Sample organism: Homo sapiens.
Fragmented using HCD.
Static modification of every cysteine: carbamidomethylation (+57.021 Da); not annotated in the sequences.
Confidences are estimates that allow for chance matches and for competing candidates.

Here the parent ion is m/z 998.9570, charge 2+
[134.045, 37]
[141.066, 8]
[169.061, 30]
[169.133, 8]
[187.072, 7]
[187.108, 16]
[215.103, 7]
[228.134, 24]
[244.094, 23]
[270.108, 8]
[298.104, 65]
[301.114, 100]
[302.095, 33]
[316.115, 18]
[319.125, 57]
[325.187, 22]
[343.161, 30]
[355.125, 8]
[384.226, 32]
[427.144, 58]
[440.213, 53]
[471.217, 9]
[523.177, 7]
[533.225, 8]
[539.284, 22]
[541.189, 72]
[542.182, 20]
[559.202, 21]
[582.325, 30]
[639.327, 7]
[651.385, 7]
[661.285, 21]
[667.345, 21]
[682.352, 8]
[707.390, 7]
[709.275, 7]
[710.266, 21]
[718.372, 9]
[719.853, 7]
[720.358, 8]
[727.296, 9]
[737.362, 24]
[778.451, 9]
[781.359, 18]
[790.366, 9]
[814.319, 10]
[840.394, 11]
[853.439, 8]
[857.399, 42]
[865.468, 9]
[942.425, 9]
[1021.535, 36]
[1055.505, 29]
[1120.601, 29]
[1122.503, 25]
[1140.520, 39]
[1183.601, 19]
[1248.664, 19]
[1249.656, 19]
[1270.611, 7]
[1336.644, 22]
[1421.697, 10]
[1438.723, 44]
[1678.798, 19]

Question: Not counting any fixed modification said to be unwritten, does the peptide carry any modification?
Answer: Yes, namely acetylation on the N-terminus.

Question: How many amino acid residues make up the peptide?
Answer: Length: 19 residues.

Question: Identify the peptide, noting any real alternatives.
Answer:
- [Acetyl]-SGEENPASKPTPVQDVQGD (secure)

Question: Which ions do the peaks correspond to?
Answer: 134.045 = y1; 169.061 = b2-H2O; 187.072 = b2; 187.108 = DV-CO internal; 215.103 = DV internal; 228.134 = VQ internal; 244.094 = EN internal; 298.104 = b3-H2O; 301.114 = y3-H2O; 302.095 = y3-NH3; 316.115 = b3; 319.125 = y3; 325.187 = PVQ internal; 343.161 = VQD internal; 384.226 = PASK internal; 427.144 = b4-H2O; 440.213 = PVQD internal; 533.225 = y5; 539.284 = PVQDV internal; 541.189 = b5-H2O; 542.182 = b5-NH3; 559.202 = b5; 582.325 = PASKPT internal; 661.285 = y6; 667.345 = PVQDVQ internal; 709.275 = b7-H2O; 710.266 = b7-NH3; 719.853 = y14²⁺; 720.358 = y14²⁺ 13C; 727.296 = b7; 781.359 = b15-H2O²⁺; 790.366 = b15²⁺; 814.319 = b8; 857.399 = y8; 942.425 = b9; 1055.505 = y10; 1122.503 = b11-H2O; 1140.520 = b11; 1183.601 = y11; 1270.611 = y12; 1336.644 = b13; 1421.697 = y14-NH3; 1438.723 = y14; 1678.798 = b16